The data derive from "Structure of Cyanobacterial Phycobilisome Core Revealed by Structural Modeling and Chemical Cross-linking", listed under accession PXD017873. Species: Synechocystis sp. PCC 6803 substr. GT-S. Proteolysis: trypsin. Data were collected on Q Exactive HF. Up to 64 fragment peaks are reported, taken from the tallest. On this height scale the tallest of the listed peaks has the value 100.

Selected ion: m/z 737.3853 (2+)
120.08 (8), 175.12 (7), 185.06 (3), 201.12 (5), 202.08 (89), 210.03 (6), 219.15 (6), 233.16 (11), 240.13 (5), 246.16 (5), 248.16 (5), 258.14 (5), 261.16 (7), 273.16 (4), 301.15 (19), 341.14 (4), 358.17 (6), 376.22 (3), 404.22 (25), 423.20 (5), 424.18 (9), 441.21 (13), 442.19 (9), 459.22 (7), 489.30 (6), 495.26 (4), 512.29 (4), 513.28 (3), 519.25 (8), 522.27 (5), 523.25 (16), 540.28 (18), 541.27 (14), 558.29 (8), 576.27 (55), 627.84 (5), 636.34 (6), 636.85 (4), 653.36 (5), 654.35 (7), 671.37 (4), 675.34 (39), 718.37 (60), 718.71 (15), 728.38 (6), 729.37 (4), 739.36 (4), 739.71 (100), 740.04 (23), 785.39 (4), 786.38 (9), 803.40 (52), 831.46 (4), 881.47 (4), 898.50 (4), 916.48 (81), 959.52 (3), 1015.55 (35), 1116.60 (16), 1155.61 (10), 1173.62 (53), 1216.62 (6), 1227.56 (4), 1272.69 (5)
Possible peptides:
1) SNVGTVLQVGDGTAR | secure, 99%
Theoretical neutral mass: 1472.7583 Da
Error: -1.5 ppm
Intensity explained: 66%
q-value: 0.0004
Source protein: ATP synthase subunit alpha (atpA, P27179)
Protein positions: 27-41
Taxon: Synechocystis sp.
Fragment ions:
120.08 8 unknown
175.12 7 y1
185.06 3 b2-17
201.12 5 int TV
202.08 89 b2
210.03 6 unknown
219.15 6 unknown
233.16 11 unknown
240.13 5 int VGT-18
246.16 5 y2
248.16 5 unknown
258.14 5 int VGT
261.16 7 unknown
273.16 4 a3
301.15 19 b3
341.14 4 b4-17
358.17 6 b4
376.22 3 unknown
404.22 25 y4
423.20 5 unknown
424.18 9 unknown
441.21 13 b5-18
442.19 9 b5-17
459.22 7 b5
489.30 6 unknown
495.26 4 unknown
512.29 4 unknown
513.28 3 unknown
519.25 8 y5
522.27 5 unknown
523.25 16 unknown
540.28 18 b6-18
541.27 14 b6-17
558.29 8 b6
576.27 55 y6
627.84 5 y13-18^2
636.34 6 unknown
636.85 4 y13^2
653.36 5 b7-18
654.35 7 b7-17
671.37 4 b7
675.34 39 y7
718.37 60 unknown
718.71 15 unknown
728.38 6 parent-18^2
729.37 4 unknown
739.36 4 unknown
739.71 100 unknown
740.04 23 unknown
785.39 4 y8-18
786.38 9 y8-17
803.40 52 y8
831.46 4 unknown
881.47 4 b9-17
898.50 4 b9
916.48 81 y9
959.52 3 unknown
1015.55 35 y10
1116.60 16 y11
1155.61 10 y12-18
1173.62 53 y12
1216.62 6 unknown
1227.56 4 unknown
1272.69 5 y13